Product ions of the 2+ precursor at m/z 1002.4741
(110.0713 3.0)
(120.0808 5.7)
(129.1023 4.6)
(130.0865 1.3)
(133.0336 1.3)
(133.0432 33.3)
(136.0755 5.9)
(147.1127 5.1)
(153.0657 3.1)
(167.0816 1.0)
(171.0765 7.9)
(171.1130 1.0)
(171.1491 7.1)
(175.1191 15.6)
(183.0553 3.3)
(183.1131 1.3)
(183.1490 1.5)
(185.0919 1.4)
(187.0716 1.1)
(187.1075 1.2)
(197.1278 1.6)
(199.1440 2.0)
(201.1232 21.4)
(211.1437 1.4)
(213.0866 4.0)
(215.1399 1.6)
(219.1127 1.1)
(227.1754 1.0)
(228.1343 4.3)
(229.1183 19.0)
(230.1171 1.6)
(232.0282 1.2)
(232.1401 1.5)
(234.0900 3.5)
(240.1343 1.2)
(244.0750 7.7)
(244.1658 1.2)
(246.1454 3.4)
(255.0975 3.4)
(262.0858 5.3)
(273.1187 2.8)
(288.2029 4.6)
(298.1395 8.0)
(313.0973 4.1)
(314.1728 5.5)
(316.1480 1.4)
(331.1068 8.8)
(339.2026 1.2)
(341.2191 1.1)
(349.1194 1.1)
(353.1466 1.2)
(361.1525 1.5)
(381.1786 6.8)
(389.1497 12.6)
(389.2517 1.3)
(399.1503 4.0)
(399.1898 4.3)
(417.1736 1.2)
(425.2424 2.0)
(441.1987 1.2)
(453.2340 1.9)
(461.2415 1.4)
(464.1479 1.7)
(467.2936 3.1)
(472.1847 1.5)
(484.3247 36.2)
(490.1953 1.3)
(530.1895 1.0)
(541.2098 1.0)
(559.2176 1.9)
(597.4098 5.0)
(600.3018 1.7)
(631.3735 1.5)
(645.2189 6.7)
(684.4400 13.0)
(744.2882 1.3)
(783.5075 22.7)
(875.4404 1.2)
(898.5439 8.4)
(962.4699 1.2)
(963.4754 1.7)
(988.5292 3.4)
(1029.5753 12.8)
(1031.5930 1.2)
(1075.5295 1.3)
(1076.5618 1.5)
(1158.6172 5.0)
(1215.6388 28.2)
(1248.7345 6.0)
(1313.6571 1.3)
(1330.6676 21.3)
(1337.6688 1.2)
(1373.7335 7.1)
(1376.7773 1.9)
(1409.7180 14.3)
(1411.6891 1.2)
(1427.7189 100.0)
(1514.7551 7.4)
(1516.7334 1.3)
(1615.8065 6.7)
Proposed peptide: DIC[+57.0215]TSPN[+0.9840]GEMDVSLPVLR [near certain, 99%]
Elemental formula: C83H138N22O31S2
Calculated mass: 2002.9340 Da
Backbone bonds with an ion: 15 of 17
Neutral mass: 2002.934 Da
Residues whose order the peaks leave open: D1-I2, P15-V16
Interpreted peaks:
m/z 133.04: imm C(cam)
m/z 167.08: internal SP-H2O
m/z 175.12: y1
m/z 183.15: internal LP-CO
m/z 185.09: internal SP
m/z 187.07: internal GE
m/z 187.11: internal VS
m/z 197.13: internal PV
m/z 201.12: a2
m/z 211.14: internal LP
m/z 213.09: internal PN[+0.9840]
m/z 229.12: b2
m/z 234.09: internal C[+57.0215]T-CO
m/z 244.08: internal C[+57.0215]T-H2O
m/z 262.09: internal C[+57.0215]T
m/z 288.20: y2
m/z 331.11: internal C[+57.0215]TS-H2O
m/z 349.12: internal C[+57.0215]TS
m/z 361.15: a3
m/z 389.15: b3
m/z 399.15: internal PN[+0.9840]GE
m/z 467.29: y4-NH3
m/z 472.18: b4-H2O
m/z 484.32: y4
m/z 490.20: b4
m/z 530.19: internal PN[+0.9840]GEM
m/z 559.22: b5-H2O
m/z 597.41: y5
m/z 645.22: internal PN[+0.9840]GEMD
m/z 684.44: y6
m/z 783.51: y7
m/z 898.54: y8
m/z 1029.58: y9
m/z 1158.62: y10
m/z 1215.64: y11
m/z 1330.67: y12
m/z 1409.72: y13-H2O
m/z 1427.72: y13
m/z 1514.76: y14
m/z 1615.81: y15

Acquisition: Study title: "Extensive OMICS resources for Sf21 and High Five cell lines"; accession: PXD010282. Organisms in this study: Spodoptera frugiperda and Trichoplusia ni. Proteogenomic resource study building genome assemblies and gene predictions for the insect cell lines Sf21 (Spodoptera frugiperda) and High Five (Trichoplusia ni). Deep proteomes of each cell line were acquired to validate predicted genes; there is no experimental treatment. Sample conditions: strain: Sf21; material: cells; extract: tryptic peptides, high pH reversed-phase prefractionated; method: MaxQuant Andromeda peak list, HCD FTMS. The protease used was trypsin. The software merged each recognised isotope cluster into one peak at charge 1.